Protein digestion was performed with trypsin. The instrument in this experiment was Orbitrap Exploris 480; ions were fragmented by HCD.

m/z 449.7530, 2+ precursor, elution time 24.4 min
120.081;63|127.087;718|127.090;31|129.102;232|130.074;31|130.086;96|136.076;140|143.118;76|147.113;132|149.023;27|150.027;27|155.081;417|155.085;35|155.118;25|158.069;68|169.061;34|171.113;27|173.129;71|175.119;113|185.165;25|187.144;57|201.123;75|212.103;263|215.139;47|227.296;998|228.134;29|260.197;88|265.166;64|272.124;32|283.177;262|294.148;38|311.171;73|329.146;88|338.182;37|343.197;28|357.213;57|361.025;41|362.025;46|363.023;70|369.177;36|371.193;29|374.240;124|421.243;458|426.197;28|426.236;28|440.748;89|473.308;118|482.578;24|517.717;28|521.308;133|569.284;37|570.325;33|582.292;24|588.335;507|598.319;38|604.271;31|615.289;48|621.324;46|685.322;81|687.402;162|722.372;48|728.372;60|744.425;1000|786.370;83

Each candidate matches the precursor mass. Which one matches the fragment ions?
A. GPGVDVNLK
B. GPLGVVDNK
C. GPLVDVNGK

A fits best.

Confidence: 99%
Fragment annotation: 127.087 (a2) | 129.102 (y1-18) | 130.086 (y1-17) | 147.113 (y1) | 155.081 (b2) | 212.103 (b3) | 228.134 (internal NL) | 260.197 (y2) | 272.124 (internal GVD) | 283.177 (a4) | 311.171 (b4) | 329.146 (internal DVN) | 357.213 (y3-17) | 369.177 (internal PGVD) | 371.193 (internal GVDV) | 374.240 (y3) | 421.243 (y8^2) | 426.197 (b5) | 440.748 (parent-18^2) | 473.308 (y4) | 570.325 (y5-18) | 582.292 (internal PGVDVN) | 588.335 (y5) | 687.402 (y6) | 744.425 (y7)